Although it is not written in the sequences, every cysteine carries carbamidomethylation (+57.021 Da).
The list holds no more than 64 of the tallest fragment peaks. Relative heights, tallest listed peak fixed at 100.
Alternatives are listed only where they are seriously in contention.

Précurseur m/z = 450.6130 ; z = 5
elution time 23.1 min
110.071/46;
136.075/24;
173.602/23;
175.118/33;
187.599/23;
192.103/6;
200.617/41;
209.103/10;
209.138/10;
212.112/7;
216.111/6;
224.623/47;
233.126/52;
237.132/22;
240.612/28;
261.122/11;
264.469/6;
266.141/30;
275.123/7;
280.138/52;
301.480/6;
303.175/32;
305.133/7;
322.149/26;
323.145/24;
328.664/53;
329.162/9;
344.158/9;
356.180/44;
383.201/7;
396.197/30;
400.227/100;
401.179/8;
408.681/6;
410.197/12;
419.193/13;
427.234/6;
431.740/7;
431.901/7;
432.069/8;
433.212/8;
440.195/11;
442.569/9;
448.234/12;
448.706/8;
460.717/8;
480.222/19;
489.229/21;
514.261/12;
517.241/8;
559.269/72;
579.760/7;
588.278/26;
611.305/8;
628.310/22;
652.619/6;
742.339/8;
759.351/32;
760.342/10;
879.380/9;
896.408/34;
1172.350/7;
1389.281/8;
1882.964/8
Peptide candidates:
* HVHGQPYTGPAAHHMNNPQR	99%
Modifications: none | Elemental formula: C96H141N35O27S | Theoretical neutral mass: 2248.0457 Da | Taxon: Homo sapiens | Order taken from the database: H1-V2
What each peak is: Imm-H = 110.071, Imm-Y = 136.075, y1 = 175.118, b3++ = 187.599, y3-NH3++ = 192.103, y3++ = 200.617, internal AH = 209.103, a2 = 209.138, b4++ = 216.111, internal PY-CO = 233.126, b2 = 237.132, internal PY = 261.122, internal HH = 275.123, b5++ = 280.138, y2 = 303.175, internal HGQ = 323.145, b6++ = 328.664, b3-H2O = 356.180, y3-NH3 = 383.201, y3 = 400.227, b7++ = 410.197, internal PYTG = 419.193, y7-NH3++ = 440.195, y7++ = 448.706, b8++ = 460.717, b9-H2O++ = 480.222, b9++ = 489.229, y8++ = 517.241, b5 = 559.269, y10-NH3++ = 579.760, y10++ = 588.278, y5 = 628.310, y6 = 759.351, y7-NH3 = 879.380, y7 = 896.408

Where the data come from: Material from Homo sapiens was analysed. Tandem mass spectra were obtained by HCD.